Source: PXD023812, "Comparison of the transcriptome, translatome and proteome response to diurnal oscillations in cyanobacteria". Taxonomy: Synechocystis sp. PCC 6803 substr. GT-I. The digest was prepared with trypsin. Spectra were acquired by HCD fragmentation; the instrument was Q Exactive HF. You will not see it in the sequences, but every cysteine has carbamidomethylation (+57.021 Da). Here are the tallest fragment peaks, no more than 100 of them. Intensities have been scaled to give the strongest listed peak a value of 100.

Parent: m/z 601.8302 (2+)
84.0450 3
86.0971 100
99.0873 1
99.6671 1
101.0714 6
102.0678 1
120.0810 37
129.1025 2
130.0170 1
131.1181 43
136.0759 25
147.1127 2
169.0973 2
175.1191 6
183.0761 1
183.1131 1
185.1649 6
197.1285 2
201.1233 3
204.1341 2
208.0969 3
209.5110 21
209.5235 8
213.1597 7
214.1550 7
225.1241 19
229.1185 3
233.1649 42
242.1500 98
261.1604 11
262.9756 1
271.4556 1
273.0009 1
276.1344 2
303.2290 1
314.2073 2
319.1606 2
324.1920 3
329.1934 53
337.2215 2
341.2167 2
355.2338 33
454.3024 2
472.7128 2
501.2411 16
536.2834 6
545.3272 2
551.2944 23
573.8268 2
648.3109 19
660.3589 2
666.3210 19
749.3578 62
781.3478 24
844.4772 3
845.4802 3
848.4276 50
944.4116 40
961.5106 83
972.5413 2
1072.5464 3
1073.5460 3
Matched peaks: 175.1191 = y1 +R, 329.1934 = y3 +GP, 501.2411 = y5 +GD, 648.3109 = y6 +F, 749.3578 = y7 +T, 848.4276 = y8 +V, 961.5106 = y9 +L, 242.1500 = b2 +LQ, 355.2338 = b3 +L, 454.3024 = b4 +V, 1072.5464 = y10-NH3, 536.2834 = y10-H2O^2, 225.1241 = b2-NH3, 337.2215 = b3-H2O, 214.1550 = a2, 183.1131 = internal VT-H2O, 185.1649 = internal LV-CO, 201.1233 = internal VT, 213.1597 = internal LV, 314.2073 = internal LVT, 341.2167 = internal QLV, 84.0450 = immonium Q-NH3, 86.0971 = immonium L/I, 101.0714 = immonium Q, 120.0810 = immonium F, 1073.5460 = y10-NH3 M+1
Best match: LQLVTFGDGPR - high, 99%
PTMs: none
Chemical formula: C54H87N15O16
Calculated monoisotopic mass: 1201.6455 Da
Precursor mass error: +0.3 ppm
Explained intensity: 67%
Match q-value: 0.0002
Species: Synechocystis sp.
Precursor neutral mass: 1201.646 Da